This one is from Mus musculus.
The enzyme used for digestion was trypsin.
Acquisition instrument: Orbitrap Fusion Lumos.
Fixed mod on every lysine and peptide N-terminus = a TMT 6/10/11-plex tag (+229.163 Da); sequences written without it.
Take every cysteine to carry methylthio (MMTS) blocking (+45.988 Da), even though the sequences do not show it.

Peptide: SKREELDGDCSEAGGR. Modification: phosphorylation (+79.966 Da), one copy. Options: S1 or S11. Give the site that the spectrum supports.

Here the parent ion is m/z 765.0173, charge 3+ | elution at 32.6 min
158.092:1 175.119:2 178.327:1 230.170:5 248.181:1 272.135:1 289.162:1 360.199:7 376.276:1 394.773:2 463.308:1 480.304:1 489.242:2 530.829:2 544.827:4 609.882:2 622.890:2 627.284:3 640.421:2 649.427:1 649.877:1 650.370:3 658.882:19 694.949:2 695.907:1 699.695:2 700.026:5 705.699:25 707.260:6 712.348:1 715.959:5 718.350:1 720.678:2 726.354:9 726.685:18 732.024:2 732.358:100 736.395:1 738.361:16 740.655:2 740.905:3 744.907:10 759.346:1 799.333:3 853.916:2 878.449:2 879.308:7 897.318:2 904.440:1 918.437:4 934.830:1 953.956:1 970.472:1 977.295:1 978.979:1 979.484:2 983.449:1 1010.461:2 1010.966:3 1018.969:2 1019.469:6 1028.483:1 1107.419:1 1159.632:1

The site is S11, and the peptide is written SKREELDGDCS[+79.9663]EAGGR. Compatible with b5++ at 544.827, b7++ at 658.882 and b9++ at 744.907: S11. Not compatible: S1.

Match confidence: 99%
Interpreted peaks:
  158.09 y1-NH3
  175.12 y1
  230.17 cleaved tag
  272.14 y3-NH3
  289.16 y3
  360.20 y4
  480.30 b4++
  489.24 y5
  544.83 b5++
  649.88 b7-H2O++
  650.37 b7-NH3++
  658.88 b7++
  707.26 y7-H3PO4
  732.36 prec-H3PO4+++
  736.40 b9-NH3++
  744.91 b9++
  759.35 prec-NH3+++
  853.92 b11-H3PO4++
  879.31 y9-H3PO4
  918.44 b12-H3PO4++
  953.96 b13-H3PO4++
  1107.42 y11-H3PO4